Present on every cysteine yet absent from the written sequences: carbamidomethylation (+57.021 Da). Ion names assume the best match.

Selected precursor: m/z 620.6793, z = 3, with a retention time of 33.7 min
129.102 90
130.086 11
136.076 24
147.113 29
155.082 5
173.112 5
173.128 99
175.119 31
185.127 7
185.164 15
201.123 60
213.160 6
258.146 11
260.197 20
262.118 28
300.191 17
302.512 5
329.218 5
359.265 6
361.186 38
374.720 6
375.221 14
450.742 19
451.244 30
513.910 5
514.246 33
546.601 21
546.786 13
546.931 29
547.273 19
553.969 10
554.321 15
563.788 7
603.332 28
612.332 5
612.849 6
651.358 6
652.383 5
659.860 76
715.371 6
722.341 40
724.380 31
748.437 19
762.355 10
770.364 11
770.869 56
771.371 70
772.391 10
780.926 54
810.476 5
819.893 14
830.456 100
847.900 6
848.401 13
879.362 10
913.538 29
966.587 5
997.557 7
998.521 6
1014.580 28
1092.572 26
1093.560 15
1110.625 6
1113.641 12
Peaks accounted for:
- a(2), 173.13
- y(1), 175.12
- b(2), 201.12
- b(3), 300.19
- y(14)^3, 553.97
- y(11)^2, 659.86
- y(12)-H2O^2, 715.37
- y(12)^2, 724.38
- y(13)^2, 780.93
- y(14)^2, 830.46
Best match: TVVIEPHRHEGVFIAR
Match confidence: 0.90
Share of listed intensity explained: 33%
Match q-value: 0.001
Protein: rRNA 2'-O-methyltransferase fibrillarin (100117537, A0A7M7GAR8)
Residues: 88-103
Neutral mass: 1859.016 Da

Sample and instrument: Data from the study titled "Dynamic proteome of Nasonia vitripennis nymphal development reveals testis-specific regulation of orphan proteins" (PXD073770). Sample species: Nasonia vitripennis. Enzyme used for proteolysis: trypsin. The peptides were measured on Q Exactive HF.